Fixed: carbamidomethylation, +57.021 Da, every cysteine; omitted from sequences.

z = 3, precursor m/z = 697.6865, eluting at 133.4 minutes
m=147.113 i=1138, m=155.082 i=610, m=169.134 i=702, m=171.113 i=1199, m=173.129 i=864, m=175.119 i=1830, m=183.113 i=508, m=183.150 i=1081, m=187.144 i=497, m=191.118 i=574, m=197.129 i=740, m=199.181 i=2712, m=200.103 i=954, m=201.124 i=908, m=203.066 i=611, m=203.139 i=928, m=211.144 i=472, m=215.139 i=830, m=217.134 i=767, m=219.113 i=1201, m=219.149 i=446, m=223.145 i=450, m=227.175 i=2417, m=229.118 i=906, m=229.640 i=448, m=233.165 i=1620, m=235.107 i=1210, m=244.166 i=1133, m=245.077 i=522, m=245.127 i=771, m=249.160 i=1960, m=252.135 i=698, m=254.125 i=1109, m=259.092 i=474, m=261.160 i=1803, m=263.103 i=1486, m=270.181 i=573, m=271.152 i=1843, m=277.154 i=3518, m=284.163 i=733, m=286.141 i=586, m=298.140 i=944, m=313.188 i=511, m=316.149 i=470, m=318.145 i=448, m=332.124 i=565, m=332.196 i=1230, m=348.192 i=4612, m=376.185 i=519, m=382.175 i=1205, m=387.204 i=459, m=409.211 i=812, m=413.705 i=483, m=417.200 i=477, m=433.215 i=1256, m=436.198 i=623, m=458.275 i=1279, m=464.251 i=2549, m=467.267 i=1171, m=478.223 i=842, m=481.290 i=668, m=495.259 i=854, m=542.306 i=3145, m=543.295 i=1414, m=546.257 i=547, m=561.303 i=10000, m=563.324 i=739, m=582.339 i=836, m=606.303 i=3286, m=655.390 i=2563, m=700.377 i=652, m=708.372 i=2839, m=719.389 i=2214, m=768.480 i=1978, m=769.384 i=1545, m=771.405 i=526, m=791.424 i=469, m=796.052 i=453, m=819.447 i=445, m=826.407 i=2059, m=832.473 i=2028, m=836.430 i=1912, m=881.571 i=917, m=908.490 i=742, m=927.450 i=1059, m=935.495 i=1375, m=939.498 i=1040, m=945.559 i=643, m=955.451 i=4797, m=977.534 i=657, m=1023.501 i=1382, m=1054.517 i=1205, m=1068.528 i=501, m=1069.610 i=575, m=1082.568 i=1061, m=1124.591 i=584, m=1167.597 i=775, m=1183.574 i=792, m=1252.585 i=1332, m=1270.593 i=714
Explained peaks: 147.113 = y1, 464.251 = y4, 561.303 = y5, 708.372 = y6, 908.490 = y8, 271.152 = b2, 481.290 = b4, 582.339 = b5, 826.407 = b7, 413.705 = b7(2+), 955.451 = b8, 478.223 = b8(2+), 1068.528 = b9, 1183.574 = b10, 1270.593 = b11, 254.125 = b2-17, 1252.585 = b11-18, 927.450 = a8, 252.135 = internal-PPG, 298.140 = internal-LDS-18, 316.149 = internal-LDS, 318.145 = internal-PGY, 348.192 = internal-SLF
Peptide: NRPLTDEELDSLFPPGYK
Match probability: 99%
Not ruled out: none in contention
PTMs: none
Elemental formula: C94H143N23O31
Theoretical neutral mass: 2090.0320 Da
Error: +2.7 ppm
Bond coverage: 12 of 17
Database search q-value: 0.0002
Protein match: Splicing factor 3B subunit 1 domain-containing protein (sftb-1, G5EEQ8)
Location: 403-420
Protein's organism: Caenorhabditis elegans

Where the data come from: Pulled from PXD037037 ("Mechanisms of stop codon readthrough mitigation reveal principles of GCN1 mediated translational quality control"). Species in the dataset: Caenorhabditis elegans and Homo sapiens. The digest was prepared with trypsin. Fragmentation was carried out by HCD, with Q Exactive HF as the instrument.